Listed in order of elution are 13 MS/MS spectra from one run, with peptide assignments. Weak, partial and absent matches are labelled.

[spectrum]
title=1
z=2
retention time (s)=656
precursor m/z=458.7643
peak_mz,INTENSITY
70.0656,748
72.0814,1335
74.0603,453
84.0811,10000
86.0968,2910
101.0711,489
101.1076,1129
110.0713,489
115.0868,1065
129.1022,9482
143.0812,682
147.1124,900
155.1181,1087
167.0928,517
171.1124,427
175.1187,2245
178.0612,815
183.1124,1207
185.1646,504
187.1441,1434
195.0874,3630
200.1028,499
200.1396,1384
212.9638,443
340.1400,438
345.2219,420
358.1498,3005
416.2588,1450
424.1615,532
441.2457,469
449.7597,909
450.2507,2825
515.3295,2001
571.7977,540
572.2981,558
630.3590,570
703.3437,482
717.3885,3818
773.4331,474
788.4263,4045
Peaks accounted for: 84.08 is imm K-17 | 788.43 is y8 | 717.39 is y7 | 450.25 is precursor-17^2+ | 175.12 is y1 | 515.33 is y5 | 416.26 is y4 | 200.14 is b2 | 72.08 is imm V | 183.11 is b2-17 | 101.11 is a1 | 449.76 is precursor-18^2+ | 630.36 is y6 | 572.30 is b6 | 345.22 is y3
Possible sequences: {"KASDVAAVR": "very high, 99%"}
Formula: C38H69N13O13; Theoretical neutral mass: 915.5138 Da; Error: +0.3 ppm

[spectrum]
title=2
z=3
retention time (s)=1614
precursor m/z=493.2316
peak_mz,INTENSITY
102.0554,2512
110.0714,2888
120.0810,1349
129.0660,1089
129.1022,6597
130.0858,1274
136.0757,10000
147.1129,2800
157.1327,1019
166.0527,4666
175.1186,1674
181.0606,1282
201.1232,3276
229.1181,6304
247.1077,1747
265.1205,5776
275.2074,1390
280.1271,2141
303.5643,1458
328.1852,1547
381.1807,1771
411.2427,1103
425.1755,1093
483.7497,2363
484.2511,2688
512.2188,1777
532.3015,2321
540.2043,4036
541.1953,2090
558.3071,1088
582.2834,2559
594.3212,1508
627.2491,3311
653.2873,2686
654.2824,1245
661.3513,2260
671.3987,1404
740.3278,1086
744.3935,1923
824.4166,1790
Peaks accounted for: 136.08 is imm Y | 129.10 is y1-18 | 147.11 is y1 | 582.28 is y10-17^2+ | 102.06 is imm E | 661.35 is y6 | 541.20 is b5 | 824.42 is y7 | 275.21 is y2 | 130.09 is y1-17
Possible sequences: {"(pyro)-QDAQDLYEAGEKK": "very high, 99%"}
Formula: C63H96N16O25; Theoretical neutral mass: 1476.6733 Da; Error: -0.2 ppm

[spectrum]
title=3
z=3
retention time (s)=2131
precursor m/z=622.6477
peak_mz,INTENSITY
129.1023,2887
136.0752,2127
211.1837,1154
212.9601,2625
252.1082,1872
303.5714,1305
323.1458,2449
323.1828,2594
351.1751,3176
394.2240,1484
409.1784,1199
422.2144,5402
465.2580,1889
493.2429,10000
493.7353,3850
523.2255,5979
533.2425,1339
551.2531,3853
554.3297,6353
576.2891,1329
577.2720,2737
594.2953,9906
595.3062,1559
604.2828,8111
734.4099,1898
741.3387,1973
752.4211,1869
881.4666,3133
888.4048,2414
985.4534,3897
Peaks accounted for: 493.24 is y8^2+ | 554.33 is b6 | 985.45 is y8 | 881.47 is b9 | 129.10 is y1-18 | 888.40 is y7 | 136.08 is imm Y | 741.34 is y6 | 734.41 is b8-18 | 752.42 is b8
Possible sequences: {"KPVSAAPTEPFDNTTYK": "high, 90%"}
Formula: C84H128N20O28; Theoretical neutral mass: 1864.9207 Da; Error: +0.3 ppm

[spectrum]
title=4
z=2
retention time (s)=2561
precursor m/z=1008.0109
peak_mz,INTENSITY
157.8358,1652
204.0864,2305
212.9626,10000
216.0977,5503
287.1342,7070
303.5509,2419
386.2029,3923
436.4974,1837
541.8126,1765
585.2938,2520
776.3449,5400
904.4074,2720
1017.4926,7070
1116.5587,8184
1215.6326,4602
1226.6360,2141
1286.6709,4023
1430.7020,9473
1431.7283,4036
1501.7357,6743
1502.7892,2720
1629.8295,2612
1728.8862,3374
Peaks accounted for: 1430.70 is y14 | 1116.56 is y10 | 287.13 is b3 | 1017.49 is y9 | 1501.74 is y15 | 216.10 is b2 | 776.34 is y7 | 1215.63 is y11 | 1286.67 is y12 | 386.20 is b4 | 1728.89 is y17 | 904.41 is y8 | 1629.83 is y16 | 585.29 is b6
Possible sequences: {"NTAVQAGSAVVLQGGEETQR": "very high, 99%"}
Formula: C82H139N27O32; Theoretical neutral mass: 2014.0079 Da; Error: -0.3 ppm

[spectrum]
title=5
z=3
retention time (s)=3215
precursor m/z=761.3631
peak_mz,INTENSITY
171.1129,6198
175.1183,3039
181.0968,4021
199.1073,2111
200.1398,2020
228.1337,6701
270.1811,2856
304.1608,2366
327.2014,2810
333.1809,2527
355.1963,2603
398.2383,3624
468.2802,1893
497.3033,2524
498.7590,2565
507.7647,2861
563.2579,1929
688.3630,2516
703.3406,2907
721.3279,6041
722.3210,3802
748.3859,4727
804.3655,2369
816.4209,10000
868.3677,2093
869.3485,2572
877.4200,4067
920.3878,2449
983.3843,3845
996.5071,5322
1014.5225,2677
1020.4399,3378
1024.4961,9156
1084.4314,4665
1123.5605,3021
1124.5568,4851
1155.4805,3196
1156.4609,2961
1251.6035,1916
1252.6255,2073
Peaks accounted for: 816.42 is b8 | 228.13 is int. AVG | 721.33 is y6 | 996.51 is b10-18 | 1084.43 is y9 | 983.38 is y8 | 1020.44 is y9-64 | 1155.48 is y10 | 175.12 is y1 | 270.18 is a3 | 1014.52 is b10 | 355.20 is int. PSAV | 688.36 is b7 | 804.37 is y7-64 | 304.16 is y2 | 868.37 is y7 | 563.26 is y4 | 468.28 is b5
Possible sequences: {"IPSAVGYQPTLATDM(ox)GTMQER": "very high, 99%"}
Formula: C96H156N26O34S2; Theoretical neutral mass: 2281.0719 Da; Error: -1.9 ppm
Looks chimeric with: AVVQVFEGTSGIDAK (2+), giving 171.11 is b2 | 398.24 is b4 | 497.30 is b5 | 748.39 is y8 | 877.42 is y9 | 1024.50 is y10 | 1123.56 is y11

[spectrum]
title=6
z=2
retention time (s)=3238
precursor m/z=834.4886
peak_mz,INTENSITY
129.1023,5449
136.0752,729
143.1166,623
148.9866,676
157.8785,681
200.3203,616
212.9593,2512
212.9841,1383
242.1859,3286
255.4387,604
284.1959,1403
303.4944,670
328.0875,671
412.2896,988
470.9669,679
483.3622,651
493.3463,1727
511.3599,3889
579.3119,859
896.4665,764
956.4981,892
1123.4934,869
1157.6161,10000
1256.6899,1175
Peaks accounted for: 1157.62 is y11 | 129.10 is y1-18 | 511.36 is b5 | 242.19 is int. LK | 493.35 is b5-18 | 284.20 is b3 | 1256.69 is y12 | 412.29 is b4 | 579.31 is y11^2+ | 483.36 is a5 | 143.12 is a2
Possible sequences: {"GILKVPAINVNDSVTK": "low, 60%"}

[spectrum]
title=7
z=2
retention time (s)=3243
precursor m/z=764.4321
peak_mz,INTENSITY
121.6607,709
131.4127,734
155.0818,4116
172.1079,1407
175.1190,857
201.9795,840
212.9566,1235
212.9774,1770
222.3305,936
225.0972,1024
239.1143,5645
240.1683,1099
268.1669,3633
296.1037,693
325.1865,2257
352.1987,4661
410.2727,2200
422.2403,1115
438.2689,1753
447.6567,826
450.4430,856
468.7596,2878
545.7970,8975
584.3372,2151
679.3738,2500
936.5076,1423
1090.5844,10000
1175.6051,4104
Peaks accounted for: 1090.58 is y12 | 545.80 is y12^2+ | 155.08 is int. PG | 268.17 is b3 | 468.76 is y10^2+ | 679.37 is y15^2+ | 325.19 is b4 | 410.27 is a5 | 584.34 is y6 | 438.27 is b5 | 936.51 is y10 | 422.24 is int. PGLPG | 240.17 is a3
Possible sequences: {"GIPGLPGPPGTPGPSVK": "high, 90%"}
Formula: C70H114N18O20; Theoretical neutral mass: 1526.8457 Da; Error: +2.6 ppm

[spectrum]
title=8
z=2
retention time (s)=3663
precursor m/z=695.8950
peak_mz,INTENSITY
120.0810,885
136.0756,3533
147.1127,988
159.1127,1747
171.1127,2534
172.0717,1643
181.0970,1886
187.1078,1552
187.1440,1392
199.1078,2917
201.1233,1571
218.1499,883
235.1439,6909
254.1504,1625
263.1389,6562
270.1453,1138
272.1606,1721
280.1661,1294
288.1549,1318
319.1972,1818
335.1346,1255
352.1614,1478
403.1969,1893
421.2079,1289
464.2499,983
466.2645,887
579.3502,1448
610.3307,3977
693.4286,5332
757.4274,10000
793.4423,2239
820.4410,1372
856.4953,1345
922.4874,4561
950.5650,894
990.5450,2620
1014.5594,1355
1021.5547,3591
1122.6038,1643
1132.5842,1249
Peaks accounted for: 990.55 is y10 | 159.11 is a2 | 187.11 is b2 | 820.44 is y8 | 288.15 is b3 | 270.15 is b3-18 | 147.11 is y1
Possible sequences: {"SVTLGIDLGTTSVK": "high, 85%"}
Formula: C60H107N15O22; Theoretical neutral mass: 1389.7715 Da; Error: +2.8 ppm
Looks chimeric with: GNPTVEVDLFTAK (2+), giving 172.07 is b2 | 218.15 is y2 | 319.20 is y3 | 466.26 is y4 | 579.35 is y5 | 793.44 is y7 | 922.49 is y8 | 1021.55 is y9 | 1122.60 is y10

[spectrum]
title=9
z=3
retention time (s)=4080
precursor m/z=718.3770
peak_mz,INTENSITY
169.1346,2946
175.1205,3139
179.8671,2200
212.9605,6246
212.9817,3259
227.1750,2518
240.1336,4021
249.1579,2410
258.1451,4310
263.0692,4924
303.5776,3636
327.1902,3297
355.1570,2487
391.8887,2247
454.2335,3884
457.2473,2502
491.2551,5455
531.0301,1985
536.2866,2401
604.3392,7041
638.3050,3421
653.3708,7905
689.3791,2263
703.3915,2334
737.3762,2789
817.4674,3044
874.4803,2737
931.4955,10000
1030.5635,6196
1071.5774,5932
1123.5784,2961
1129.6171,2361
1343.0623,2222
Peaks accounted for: 931.50 is y9 | 604.34 is y5 | 1030.56 is y10 | 491.26 is y4 | 258.15 is b3 | 240.13 is b3-18 | 454.23 is int. PDAAV | 175.12 is y1 | 817.47 is y7 | 1123.58 is b12 | 874.48 is y8 | 227.18 is int. IL | 457.25 is y9-18^2+ | 1129.62 is y11
Possible sequences: {"GSILDPSPDAAVVGGNVLTSQR": "high, 90%"}
Formula: C91H153N27O33; Theoretical neutral mass: 2152.1124 Da; Error: -1.5 ppm

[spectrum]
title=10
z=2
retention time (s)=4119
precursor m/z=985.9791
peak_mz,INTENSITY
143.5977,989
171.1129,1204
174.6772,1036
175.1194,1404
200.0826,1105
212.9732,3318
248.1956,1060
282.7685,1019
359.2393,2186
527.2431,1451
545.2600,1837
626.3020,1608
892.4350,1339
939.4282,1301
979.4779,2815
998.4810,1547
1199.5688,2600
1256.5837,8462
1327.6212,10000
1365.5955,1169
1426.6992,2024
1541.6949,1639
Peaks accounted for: 1327.62 is y13 | 1256.58 is y12 | 979.48 is y9 | 1199.57 is y11 | 359.24 is y3 | 1426.70 is y14 | 545.26 is b6 | 626.30 is b7-18 | 527.24 is b6-18 | 175.12 is y1 | 171.11 is int. GL
Possible sequences: {"TGLGTDVAGGYSSSMLDAIR": "high, 90%"}
Formula: C82H135N23O31S; Theoretical neutral mass: 1969.9415 Da; Error: +1.1 ppm

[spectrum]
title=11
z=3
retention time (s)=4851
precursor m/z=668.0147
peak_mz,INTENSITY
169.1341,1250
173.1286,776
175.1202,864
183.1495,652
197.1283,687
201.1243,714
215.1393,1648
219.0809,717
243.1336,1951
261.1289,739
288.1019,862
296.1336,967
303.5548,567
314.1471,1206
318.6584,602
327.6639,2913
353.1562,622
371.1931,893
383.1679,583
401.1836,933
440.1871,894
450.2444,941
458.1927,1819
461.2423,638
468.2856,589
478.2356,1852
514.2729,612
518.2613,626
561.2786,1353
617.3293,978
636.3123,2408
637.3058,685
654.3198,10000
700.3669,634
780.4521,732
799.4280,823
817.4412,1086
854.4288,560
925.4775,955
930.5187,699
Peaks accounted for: 654.32 is y7 | 327.66 is y7^2+ | 636.31 is y7-18 | 243.13 is b2 | 458.19 is y5 | 215.14 is a2 | 169.13 is int. PV-28 | 314.15 is y3 | 817.44 is b7 | 617.33 is b5 | 296.13 is y3-18 | 925.48 is y10 | 440.19 is y5-18 | 371.19 is b3 | 799.43 is b7-18 | 173.13 is int. SL-28 | 261.13 is int. LM(ox) | 219.08 is int. M(ox)A | 201.12 is int. SL | 930.52 is b8 | 197.13 is int. PV | 461.24 is int. SLLM(ox) | 518.26 is b4 | 353.16 is y4-18 | 318.66 is y7-18^2+ | 383.17 is int. SGHT | 854.43 is y9
Possible sequences: {"LEQFVSLLM(ox)ASIPVSGHTG": "very high, 99%"}
Formula: C89H144N22O28S; Theoretical neutral mass: 2001.0241 Da; Error: -0.9 ppm

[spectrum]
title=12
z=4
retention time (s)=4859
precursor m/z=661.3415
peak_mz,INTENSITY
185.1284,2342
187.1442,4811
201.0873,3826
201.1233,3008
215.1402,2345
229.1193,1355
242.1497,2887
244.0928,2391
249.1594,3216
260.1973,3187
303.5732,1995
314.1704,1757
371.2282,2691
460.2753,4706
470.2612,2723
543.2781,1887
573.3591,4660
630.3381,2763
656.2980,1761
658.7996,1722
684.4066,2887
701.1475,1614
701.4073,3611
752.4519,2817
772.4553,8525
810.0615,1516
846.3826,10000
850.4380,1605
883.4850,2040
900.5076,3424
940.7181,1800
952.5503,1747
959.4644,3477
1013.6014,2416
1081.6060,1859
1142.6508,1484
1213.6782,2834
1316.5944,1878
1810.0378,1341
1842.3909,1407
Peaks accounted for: 846.38 is b8 | 772.46 is y7 | 460.28 is y4 | 573.36 is y5 | 201.09 is int. AE | 959.46 is b9 | 900.51 is y8 | 260.20 is y2 | 201.12 is int. DL-28 | 242.15 is int. QI | 1213.68 is y11 | 371.23 is b3 | 1013.60 is y9 | 244.09 is int. DQ | 185.13 is int. IA | 883.49 is y8-17 | 543.28 is b5 | 1316.59 is b12 | 314.17 is int. IAE | 658.80 is b12^2+ | 1142.65 is y10 | 229.12 is int. DL
Possible sequences: {"KLEGDSTDLNDQIAELQAQIAELK": "very high, 99%"}
Formula: C112H188N30O43; Theoretical neutral mass: 2641.3447 Da; Error: -2.9 ppm

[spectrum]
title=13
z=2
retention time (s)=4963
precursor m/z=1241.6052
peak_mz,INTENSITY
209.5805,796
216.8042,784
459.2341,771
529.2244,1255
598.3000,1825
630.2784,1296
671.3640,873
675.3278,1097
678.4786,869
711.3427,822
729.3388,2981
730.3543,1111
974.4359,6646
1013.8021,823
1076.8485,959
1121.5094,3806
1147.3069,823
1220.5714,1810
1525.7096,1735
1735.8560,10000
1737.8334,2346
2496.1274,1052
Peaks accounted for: 1735.86 is y16 | 974.44 is y9 | 1121.51 is y10 | 729.34 is b8-18 | 1220.57 is y11 | 1525.71 is y14 | 630.28 is b7-18 | 529.22 is b6-18 | 675.33 is y6
Possible sequences: {"GLGMGMTVPISFAVFPSDDGDLQK": "high, 90%"}
Formula: C110H172N26O35S2; Theoretical neutral mass: 2481.1920 Da; Error: +1.6 ppm

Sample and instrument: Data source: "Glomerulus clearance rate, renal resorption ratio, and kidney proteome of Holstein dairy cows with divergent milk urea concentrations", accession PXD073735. The origin of the sample is Bos taurus. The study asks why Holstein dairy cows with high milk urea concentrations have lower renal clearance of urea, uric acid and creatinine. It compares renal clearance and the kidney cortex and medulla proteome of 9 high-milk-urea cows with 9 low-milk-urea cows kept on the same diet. Protease for the digest: trypsin. The spectra were recorded on Q Exactive HF.